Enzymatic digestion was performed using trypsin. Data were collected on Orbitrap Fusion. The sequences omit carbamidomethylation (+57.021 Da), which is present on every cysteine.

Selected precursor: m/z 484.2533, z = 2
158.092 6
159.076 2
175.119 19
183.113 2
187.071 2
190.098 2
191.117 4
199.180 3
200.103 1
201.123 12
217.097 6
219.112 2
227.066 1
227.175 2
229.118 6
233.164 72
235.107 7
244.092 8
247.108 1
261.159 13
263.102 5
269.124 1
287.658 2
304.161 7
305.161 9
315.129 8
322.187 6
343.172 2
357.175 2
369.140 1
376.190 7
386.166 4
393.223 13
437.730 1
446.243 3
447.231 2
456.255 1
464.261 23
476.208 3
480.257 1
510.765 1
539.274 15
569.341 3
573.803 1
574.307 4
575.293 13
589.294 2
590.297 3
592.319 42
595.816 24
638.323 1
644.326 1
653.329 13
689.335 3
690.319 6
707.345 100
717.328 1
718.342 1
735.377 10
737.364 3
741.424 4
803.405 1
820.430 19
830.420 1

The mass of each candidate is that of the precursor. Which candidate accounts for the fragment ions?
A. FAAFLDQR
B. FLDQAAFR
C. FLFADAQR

B; FLDQAAFR.

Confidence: 0.99
Peak assignments:
m/z 707.345: y6
m/z 233.164: a2
m/z 592.319: y5
m/z 464.261: y4
m/z 175.119: y1
m/z 820.430: y7
m/z 393.223: y3
m/z 261.159: b2
m/z 201.123: LD-CO internal
m/z 305.161: y2-NH3
m/z 315.129: DQA internal
m/z 244.092: DQ internal
m/z 376.190: b3
m/z 322.187: y2
m/z 229.118: LD internal
m/z 690.319: y6-NH3
m/z 158.092: y1-NH3
m/z 386.166: DQAA internal
m/z 191.117: AF-CO internal
m/z 689.335: y6-H2O
m/z 447.231: y4-NH3
m/z 219.112: AF internal
m/z 357.175: LDQ internal
m/z 200.103: QA internal
m/z 803.405: y7-NH3